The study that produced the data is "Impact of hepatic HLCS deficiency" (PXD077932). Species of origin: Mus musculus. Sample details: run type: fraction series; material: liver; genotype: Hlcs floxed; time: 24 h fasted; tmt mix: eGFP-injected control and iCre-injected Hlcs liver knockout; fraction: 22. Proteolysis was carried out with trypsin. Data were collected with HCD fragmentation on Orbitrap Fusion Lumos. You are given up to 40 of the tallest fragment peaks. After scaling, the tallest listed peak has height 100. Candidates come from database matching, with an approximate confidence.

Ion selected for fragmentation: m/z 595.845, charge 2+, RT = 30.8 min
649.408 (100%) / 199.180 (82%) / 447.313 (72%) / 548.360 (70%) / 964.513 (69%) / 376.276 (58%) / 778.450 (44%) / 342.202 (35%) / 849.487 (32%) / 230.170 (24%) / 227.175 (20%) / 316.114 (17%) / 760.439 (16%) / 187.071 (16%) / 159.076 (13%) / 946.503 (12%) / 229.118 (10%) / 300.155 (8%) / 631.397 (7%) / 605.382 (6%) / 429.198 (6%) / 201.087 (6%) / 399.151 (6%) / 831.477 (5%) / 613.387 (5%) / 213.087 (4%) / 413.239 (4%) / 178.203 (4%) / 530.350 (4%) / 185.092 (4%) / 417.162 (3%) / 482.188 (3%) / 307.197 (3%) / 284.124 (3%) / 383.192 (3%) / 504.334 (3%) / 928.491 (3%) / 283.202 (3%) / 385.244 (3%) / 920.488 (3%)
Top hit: LIDAETTAK(tmt), probability 99%
Monoisotopic mass: 1189.6757 Da; Bond coverage: 7 of 8; Protein: Triokinase/FMN cyclase (Tkfc, Q8VC30); Stretches of unproven order: none
Annotated peaks:
159.08	int. DA-CO
187.07	int. DA
199.18	a2
201.09	int. AE
227.18	b2
229.12	int. ID
230.17	cleaved tag
300.16	int. IDA
316.11	int. DAE
342.20	b3
376.28	y1
385.24	a4
413.24	b4
417.16	int. DAET
429.20	int. IDAE
447.31	y2
530.35	y3-H2O
548.36	y3
631.40	y4-H2O
649.41	y4
760.44	y5-H2O
778.45	y5
831.48	y6-H2O
849.49	y6
946.50	y7-H2O
964.51	y7